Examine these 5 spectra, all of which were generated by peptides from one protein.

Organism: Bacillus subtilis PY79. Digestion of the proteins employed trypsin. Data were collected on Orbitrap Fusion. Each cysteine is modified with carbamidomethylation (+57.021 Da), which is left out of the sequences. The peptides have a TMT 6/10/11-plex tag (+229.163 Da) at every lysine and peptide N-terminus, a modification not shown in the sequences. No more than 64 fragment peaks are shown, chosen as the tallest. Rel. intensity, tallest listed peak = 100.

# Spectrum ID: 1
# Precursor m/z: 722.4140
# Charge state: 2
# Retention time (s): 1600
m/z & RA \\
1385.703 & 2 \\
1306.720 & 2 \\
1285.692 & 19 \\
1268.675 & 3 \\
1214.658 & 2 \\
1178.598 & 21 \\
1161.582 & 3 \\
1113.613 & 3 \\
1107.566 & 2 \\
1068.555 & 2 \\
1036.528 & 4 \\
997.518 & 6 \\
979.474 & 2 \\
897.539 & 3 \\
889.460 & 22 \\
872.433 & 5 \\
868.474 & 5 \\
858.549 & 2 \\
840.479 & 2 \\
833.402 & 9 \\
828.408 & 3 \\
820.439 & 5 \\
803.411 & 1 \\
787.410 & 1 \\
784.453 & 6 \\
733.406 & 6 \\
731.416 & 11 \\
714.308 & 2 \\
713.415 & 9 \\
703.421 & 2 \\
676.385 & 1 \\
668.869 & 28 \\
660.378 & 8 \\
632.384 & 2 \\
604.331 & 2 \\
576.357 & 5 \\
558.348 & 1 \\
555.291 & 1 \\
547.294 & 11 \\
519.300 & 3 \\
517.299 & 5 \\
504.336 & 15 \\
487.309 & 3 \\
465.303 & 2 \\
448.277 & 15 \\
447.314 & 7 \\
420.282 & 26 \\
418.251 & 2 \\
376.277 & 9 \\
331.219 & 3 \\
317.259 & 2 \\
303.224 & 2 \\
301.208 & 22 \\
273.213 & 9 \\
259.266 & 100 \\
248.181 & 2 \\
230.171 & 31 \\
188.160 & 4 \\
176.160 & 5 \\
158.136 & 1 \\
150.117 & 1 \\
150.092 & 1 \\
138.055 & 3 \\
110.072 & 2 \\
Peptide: TSELAHEAK, 99%
Annotated peaks:
110.072 immonium H
230.171 whole tag
303.224 a1
331.219 b1
376.277 y1
418.251 b2
447.314 y2
519.300 a3
547.294 b3
558.348 y3-H2O
576.357 y3
632.384 a4
660.378 b4
703.421 a5
713.415 y4
731.416 b5
784.453 y5
840.479 a6
868.474 b6
897.539 y6
997.518 b7
1068.555 b8
1113.613 y8

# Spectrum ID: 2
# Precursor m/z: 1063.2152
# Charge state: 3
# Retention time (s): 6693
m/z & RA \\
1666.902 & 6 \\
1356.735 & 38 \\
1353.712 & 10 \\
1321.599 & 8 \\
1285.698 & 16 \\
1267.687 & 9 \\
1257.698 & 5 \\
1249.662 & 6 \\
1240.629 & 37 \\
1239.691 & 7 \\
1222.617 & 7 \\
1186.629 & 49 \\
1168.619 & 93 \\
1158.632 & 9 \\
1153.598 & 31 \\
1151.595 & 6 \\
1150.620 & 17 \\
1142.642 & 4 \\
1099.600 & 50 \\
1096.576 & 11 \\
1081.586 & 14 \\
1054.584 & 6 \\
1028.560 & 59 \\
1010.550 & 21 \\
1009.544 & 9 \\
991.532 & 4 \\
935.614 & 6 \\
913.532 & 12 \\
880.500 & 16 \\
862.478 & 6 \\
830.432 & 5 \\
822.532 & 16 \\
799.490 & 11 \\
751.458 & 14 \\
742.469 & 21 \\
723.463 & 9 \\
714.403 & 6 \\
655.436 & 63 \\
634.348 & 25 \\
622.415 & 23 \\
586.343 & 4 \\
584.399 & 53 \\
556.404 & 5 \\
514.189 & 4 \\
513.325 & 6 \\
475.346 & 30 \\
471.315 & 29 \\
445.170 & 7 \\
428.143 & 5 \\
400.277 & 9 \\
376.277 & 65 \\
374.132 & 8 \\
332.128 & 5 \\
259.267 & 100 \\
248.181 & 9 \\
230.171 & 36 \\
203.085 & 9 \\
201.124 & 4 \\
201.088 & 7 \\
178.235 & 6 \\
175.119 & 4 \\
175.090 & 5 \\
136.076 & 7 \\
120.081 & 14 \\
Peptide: GIAIASGNDASVAMAEFISGSEEEFVK, 99%
Annotated peaks:
120.081 immonium F
175.090 int AM-CO
201.088 int AE
201.124 int IS
203.085 int AM
230.171 whole tag
332.128 int MAE
374.132 int SGND
376.277 y1
400.277 b2
471.315 b3
475.346 y2
556.404 a4
584.399 b4
622.415 y3
655.436 b5
742.469 b6
751.458 y4
799.490 b7
880.500 y5
913.532 b8
991.532 y6-H2O
1009.544 y6
1010.550 b9-H2O
1028.560 b9
1081.586 b10-H2O
1096.576 y7
1099.600 b10
1153.598 y8
1158.632 a11
1168.619 b11-H2O
1186.629 b11
1222.617 y9-H2O
1240.629 y9
1257.698 a12
1267.687 b12-H2O
1285.698 b12
1353.712 y10
1356.735 b13

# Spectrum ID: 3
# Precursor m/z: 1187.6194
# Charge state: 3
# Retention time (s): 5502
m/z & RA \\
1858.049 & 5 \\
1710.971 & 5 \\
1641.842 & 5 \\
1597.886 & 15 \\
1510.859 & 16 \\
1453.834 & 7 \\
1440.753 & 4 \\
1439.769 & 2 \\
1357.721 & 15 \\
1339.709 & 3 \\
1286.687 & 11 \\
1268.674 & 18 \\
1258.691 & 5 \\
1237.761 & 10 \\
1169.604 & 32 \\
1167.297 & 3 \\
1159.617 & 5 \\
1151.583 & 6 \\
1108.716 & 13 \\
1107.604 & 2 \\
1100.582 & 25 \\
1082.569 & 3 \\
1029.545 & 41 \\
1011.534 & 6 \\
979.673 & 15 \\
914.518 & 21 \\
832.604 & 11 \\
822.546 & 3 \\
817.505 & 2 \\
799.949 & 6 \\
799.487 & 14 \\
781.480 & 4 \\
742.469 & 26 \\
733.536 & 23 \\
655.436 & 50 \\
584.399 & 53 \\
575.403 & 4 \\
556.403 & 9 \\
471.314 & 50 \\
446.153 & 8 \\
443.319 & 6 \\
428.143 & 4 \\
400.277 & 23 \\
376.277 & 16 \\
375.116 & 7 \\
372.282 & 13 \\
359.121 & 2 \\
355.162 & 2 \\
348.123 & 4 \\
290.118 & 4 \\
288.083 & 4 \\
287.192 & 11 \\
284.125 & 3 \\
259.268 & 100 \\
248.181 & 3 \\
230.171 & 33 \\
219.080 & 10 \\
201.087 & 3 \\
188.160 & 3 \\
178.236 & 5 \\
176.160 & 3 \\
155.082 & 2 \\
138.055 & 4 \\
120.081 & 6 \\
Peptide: GIAIASGNDASVAM[Oxidation]AEFISGSEEEFVKK, 90%
Annotated peaks:
120.081 immonium F
201.087 int AE
219.080 int AM[Oxidation]
230.171 whole tag
287.192 b1
290.118 int AM[Oxidation]A
348.123 int M[Oxidation]AE
372.282 a2
376.277 y1
400.277 b2
443.319 a3
471.314 b3
556.403 a4
584.399 b4
655.436 b5
733.536 y2
742.469 b6
781.480 b7-H2O
799.487 b7
832.604 y3
979.673 y4
1011.534 b9-NH3
1082.569 b10-NH3
1108.716 y5
1169.604 b11-NH3
1237.761 y6
1268.674 b12-NH3
1339.709 b13-NH3
1439.769 b14-CH4SO
1453.834 y8
1510.859 y9
1597.886 y10
1710.971 y11
1858.049 y12

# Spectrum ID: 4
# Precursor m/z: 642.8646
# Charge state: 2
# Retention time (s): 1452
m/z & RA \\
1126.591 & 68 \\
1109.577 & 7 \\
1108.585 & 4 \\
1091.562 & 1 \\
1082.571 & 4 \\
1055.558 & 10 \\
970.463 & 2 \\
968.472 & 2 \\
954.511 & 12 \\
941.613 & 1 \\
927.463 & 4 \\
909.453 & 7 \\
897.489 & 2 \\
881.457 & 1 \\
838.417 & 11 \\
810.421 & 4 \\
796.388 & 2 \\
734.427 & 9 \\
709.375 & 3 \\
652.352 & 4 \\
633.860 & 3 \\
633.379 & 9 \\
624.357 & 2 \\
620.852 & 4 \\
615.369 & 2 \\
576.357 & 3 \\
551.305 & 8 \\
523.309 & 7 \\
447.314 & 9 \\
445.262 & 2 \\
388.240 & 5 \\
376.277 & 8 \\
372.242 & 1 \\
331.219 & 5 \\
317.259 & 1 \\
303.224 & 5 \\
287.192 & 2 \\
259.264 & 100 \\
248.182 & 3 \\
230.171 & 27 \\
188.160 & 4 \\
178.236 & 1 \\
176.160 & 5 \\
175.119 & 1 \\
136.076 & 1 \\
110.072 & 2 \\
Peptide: TGYTGEAK, 99%
Annotated peaks:
136.076 immonium Y
230.171 whole tag
303.224 a1
331.219 b1
376.277 y1
388.240 b2
447.314 y2
523.309 a3
551.305 b3
576.357 y3
615.369 y4-H2O
624.357 a4
633.379 y4
633.860 parent-H2O²⁺
652.352 b4
709.375 b5
734.427 y5
810.421 a6
838.417 b6
881.457 a7
897.489 y6
909.453 b7
954.511 y7

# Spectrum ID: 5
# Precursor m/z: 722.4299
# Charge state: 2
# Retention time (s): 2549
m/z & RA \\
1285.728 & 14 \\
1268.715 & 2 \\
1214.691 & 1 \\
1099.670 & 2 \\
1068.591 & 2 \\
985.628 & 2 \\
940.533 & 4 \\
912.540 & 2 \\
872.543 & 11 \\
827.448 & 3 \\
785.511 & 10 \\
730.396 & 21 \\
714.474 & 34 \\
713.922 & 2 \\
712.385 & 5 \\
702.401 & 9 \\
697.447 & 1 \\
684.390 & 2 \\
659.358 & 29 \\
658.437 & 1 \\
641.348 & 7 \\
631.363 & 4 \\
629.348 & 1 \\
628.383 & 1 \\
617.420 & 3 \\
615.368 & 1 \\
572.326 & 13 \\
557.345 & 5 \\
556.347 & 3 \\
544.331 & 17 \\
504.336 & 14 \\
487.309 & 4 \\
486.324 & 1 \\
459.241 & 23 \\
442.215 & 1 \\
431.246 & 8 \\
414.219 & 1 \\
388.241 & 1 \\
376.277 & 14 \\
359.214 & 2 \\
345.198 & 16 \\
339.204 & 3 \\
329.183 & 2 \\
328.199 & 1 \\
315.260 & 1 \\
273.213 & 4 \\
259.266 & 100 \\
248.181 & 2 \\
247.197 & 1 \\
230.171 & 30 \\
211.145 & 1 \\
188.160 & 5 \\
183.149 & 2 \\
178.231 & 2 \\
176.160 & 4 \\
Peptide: DNISAPIQK, 99%
Annotated peaks:
183.149 int PI-CO
211.145 int PI
230.171 whole tag
339.204 int PIQ
345.198 b1
376.277 y1
431.246 a2
442.215 b2-NH3
459.241 b2
486.324 y2-H2O
487.309 y2-NH3
504.336 y2
544.331 a3
572.326 b3
617.420 y3
631.363 a4
641.348 b4-H2O
659.358 b4
697.447 y4-NH3
702.401 a5
712.385 b5-H2O
713.922 parent-NH3²⁺
714.474 y4
730.396 b5
785.511 y5
827.448 b6
872.543 y6
912.540 a7
940.533 b7
985.628 y7
1068.591 b8
1099.670 y8

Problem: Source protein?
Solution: D-alanyl-D-alanine carboxypeptidase DacF (dacF, P38422).

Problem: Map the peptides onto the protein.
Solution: TSELAHEAK (30-38), GIAIASGNDASVAMAEFISGSEEEFVK (119-145), GIAIASGNDASVAMAEFISGSEEEFVKK (119-146), TGYTGEAK (231-238), DNISAPIQK (334-342).

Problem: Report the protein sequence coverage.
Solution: The protein has 389 residues and they cover 54 of them (14%).